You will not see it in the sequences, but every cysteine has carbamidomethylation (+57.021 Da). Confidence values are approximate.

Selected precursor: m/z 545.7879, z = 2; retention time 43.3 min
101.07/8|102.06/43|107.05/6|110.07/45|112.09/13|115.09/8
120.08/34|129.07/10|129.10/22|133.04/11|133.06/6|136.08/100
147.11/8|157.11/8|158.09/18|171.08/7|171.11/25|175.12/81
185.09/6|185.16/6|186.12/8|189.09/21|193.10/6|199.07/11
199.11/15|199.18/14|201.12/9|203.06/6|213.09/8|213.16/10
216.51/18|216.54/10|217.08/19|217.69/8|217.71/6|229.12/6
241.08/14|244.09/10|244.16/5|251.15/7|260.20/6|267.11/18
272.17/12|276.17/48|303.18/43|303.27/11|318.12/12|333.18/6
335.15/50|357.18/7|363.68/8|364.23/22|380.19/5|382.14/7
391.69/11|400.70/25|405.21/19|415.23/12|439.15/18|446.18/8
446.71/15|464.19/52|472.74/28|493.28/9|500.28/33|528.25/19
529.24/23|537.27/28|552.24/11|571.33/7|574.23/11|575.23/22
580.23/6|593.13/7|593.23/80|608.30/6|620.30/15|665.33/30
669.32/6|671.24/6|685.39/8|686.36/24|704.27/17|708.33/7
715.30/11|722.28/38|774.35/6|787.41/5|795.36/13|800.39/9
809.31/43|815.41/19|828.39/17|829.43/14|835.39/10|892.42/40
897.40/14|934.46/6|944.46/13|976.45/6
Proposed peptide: RVAMIDETR, 0.90
PTMs: none
Calculated mass: 1089.5601 Da
Mass error: +1.1 ppm
Explained intensity: 18%
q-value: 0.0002
Species: Homo sapiens
Neutral mass: 1089.561 Da
Peak annotations: immonium E at 102.06 | immonium R-NH3 at 112.09 | y(1)-H2O+ at 157.11 | y(1)-NH3+ at 158.09 | y(1)+ at 175.12 | y(2)+ at 276.17 | y(3)+ at 405.21 | p-NH3++ at 537.27 | b(5)+ at 571.33 | b(6)+ at 686.36 | b(7)+ at 815.41 | y(7)+ at 835.39 | y(8)+ at 934.46
Likely interfering peptide: IIHEDGYSEEECR [z=3] - y(2)+ at 335.15 | b(3)+ at 364.23 | y(3)+ at 464.19 | b(4)+ at 493.28 | y(4)+ at 593.23 | b(5)+ at 608.30 | b(6)+ at 665.33 | y(5)+ at 722.28 | y(6)+ at 809.31 | b(7)+ at 828.39

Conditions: Taxonomy: Homo sapiens. Conditions of this sample: material: brain tissue; clinical group: idiopathic Parkinson's disease. The enzyme used for digestion was trypsin. Which instrument and fragmentation? Q Exactive HF and HCD.